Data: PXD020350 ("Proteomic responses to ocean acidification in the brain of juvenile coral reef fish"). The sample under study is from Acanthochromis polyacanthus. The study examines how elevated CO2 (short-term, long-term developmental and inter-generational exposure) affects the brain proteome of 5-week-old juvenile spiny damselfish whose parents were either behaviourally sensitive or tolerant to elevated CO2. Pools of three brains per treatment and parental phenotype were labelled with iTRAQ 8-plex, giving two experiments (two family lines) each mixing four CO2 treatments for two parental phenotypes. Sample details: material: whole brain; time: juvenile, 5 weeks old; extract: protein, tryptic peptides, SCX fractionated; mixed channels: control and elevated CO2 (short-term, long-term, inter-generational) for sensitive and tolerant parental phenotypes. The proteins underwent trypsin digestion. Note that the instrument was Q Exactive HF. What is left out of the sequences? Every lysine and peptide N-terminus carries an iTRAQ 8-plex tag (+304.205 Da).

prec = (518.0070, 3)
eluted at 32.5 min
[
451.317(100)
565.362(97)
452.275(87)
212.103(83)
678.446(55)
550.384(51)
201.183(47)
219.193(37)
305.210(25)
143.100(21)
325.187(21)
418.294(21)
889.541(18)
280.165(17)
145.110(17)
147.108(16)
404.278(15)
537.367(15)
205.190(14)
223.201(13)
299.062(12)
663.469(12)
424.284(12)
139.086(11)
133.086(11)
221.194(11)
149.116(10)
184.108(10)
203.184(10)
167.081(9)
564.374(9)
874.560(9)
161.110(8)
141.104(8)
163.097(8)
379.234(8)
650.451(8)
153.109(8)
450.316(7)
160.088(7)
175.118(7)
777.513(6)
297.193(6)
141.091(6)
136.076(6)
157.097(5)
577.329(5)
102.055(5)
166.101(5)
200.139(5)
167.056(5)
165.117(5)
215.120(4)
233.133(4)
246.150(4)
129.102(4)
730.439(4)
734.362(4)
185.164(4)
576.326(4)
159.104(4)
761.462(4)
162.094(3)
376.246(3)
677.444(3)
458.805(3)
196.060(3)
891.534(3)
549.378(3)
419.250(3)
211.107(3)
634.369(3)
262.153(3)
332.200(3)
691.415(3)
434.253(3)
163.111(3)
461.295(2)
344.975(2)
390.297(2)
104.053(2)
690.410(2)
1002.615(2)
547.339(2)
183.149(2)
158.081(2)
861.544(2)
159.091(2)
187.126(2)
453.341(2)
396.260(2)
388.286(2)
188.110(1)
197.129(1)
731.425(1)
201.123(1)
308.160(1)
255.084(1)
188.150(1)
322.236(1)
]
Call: FIIPNIVK [0.99]
Modifications: only the fixed ones
Monoisotopic mass: 1551.0010 Da
Error: -1.2 ppm
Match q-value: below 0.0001
Taxon: Acanthochromis polyacanthus
Measured neutral mass: 1550.999 Da
Order not fixed by the main ion series: none
Annotation:
ion	m/z
y1	451.32
y2	550.38
y3	663.47
y4	777.51
y5	874.56
b1	452.28
b2	565.36
b3	678.45
b5	889.54
b6	1002.62
a1	424.28
a2	537.37
a3	650.45
a5	861.54
internal-PN-CO	184.11
internal-PN	212.10
internal-IPN	325.19
whole tag	305.21